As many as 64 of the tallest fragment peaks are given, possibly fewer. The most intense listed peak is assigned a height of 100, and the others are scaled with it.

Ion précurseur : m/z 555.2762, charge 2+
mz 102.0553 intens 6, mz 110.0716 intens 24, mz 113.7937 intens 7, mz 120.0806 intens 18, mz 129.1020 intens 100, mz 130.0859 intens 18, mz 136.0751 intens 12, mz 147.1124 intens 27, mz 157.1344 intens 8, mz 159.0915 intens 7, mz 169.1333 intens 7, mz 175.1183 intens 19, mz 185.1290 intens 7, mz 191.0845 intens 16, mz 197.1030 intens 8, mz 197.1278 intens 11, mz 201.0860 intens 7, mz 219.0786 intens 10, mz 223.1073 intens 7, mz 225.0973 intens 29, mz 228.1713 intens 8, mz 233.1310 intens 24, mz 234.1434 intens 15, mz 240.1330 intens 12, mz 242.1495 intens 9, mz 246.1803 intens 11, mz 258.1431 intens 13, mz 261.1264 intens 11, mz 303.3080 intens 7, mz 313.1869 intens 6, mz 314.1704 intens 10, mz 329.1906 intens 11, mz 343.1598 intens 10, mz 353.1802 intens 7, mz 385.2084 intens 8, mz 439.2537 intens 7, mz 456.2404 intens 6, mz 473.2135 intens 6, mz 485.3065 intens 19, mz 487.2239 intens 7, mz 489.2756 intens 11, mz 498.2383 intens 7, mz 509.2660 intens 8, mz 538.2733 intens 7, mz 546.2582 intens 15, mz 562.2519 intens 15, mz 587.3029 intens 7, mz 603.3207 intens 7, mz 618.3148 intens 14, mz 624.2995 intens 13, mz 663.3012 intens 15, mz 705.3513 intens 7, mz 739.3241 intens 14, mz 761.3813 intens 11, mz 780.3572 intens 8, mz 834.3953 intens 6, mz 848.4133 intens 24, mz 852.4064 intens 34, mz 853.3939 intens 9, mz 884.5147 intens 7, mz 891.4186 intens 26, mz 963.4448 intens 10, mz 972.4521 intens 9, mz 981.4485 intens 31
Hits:
1. KEIDDQFSK	0.99
Mass error: -2.0 ppm; Bonds covered: 7 of 8; Stretches of unproven order: Q6-F7
Matched peaks: y1-H2O = 129.1020 | y7 = 852.4064 | y8 = 981.4485 | y1 = 147.1124 | immonium F = 120.0806 | y1-NH3 = 130.0859 | y2 = 234.1434 | y6 = 739.3241 | b2 = 258.1431 | y5 = 624.2995 | b2-H2O = 240.1330 | b8 = 963.4448 | y4 = 509.2660 | y7-H2O = 834.3953 | immonium E = 102.0553 | b8-H2O 2+ = 473.2135

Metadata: The digestion used trypsin. Fragmented using HCD.